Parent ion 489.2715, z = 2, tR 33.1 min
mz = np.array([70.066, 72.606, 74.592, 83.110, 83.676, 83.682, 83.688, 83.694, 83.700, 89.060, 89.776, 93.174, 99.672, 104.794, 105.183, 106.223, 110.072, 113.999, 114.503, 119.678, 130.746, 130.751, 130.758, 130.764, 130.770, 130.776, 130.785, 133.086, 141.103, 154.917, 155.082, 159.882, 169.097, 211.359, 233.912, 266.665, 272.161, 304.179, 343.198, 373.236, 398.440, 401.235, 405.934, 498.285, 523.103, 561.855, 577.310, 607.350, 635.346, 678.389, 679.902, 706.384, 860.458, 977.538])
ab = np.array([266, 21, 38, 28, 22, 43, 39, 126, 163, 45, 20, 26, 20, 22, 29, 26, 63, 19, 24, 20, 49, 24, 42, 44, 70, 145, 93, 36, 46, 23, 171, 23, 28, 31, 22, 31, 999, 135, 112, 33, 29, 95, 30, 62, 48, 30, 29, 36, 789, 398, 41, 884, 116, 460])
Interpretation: RMLPHAPGV (confidence 0.99)
PTMs: none; Chemical formula: C43H72N14O10S; Monoisotopic mass: 976.5277 Da; Precursor error: +0.8 ppm; Cleavages seen: 5 of 8; Observed mass: 976.528 Da
Fragment matches:
  272.16 y3
  343.20 y4
  577.31 y6
  401.24 b3
  498.29 b4
  635.35 b5
  706.38 b6
  860.46 b8
  373.24 a3
  607.35 a5
  678.39 a6
  977.54 prec
  141.10 internal-AP-CO
  155.08 internal-PG
  169.10 internal-AP
  70.07 imm. P
  110.07 imm. H

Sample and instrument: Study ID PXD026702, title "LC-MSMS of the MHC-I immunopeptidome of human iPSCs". The biological source of the sample is Homo sapiens. The study profiles MHC class I-presented peptides of human induced pluripotent stem cells to find pluripotency-associated peptides that could serve as shared tumor-specific antigens. Three iPSC lines were analysed either untreated or after interferon gamma treatment to raise MHC-I levels, each in two technical injections. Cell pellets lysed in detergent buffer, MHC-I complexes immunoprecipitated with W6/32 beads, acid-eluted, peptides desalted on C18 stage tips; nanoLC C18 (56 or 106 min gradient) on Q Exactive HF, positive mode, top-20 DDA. Sample details: strain: hiPSC22; material: cells; treatment: interferon gamma; dose: 40 ng/mL; time: 72 hours; extract: MHC class I immunoprecipitation (W6/32). Proteolytic digestion was not part of the sample preparation. What were the spectra measured on? Q Exactive HF.